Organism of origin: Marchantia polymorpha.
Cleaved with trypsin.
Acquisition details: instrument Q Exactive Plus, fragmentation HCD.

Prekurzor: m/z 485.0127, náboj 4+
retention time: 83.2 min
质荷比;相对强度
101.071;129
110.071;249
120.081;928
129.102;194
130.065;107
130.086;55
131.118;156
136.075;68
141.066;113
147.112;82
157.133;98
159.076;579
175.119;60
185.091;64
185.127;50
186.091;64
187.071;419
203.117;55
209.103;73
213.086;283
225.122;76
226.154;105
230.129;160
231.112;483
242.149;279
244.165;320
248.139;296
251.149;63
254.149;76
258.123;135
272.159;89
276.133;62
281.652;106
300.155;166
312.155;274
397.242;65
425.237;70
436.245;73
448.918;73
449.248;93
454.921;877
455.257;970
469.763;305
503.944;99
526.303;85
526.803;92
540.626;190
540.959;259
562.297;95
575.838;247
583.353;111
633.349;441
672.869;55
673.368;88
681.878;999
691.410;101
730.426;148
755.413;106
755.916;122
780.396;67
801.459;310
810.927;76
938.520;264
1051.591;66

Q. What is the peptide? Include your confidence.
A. {"DAIQFPDVIHAFKPNPK": 0.99}

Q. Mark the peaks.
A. 101.071 Q immonium, 110.071 H immonium, 120.081 F immonium, 129.102 y1-H2O+, 130.086 y1-NH3+, 147.112 y1+, 157.133 internal AI-CO, 159.076 a2+, 185.091 internal PD-CO, 185.127 internal AI, 187.071 b2+, 209.103 internal HA, 213.086 internal PD, 226.154 y2-H2O+, 242.149 internal IQ, 244.165 y2+, 248.139 internal QF-CO, 251.149 internal IH, 272.159 a3+, 276.133 internal QF, 300.155 b3+, 312.155 internal PDV, 425.237 internal PDVI, 454.921 y12+++, 455.257 y4+, 469.763 y8++, 503.944 y13+++, 526.303 y9++, 526.803 y9++ 13C, 562.297 internal PDVIH, 575.838 y10++, 583.353 y5+, 633.349 y11++, 672.869 y12-H2O++, 673.368 y12-NH3++, 681.878 y12++, 730.426 y6+, 755.413 y13++, 755.916 y13++ 13C, 801.459 y7+, 810.927 y14-NH3++, 938.520 y8+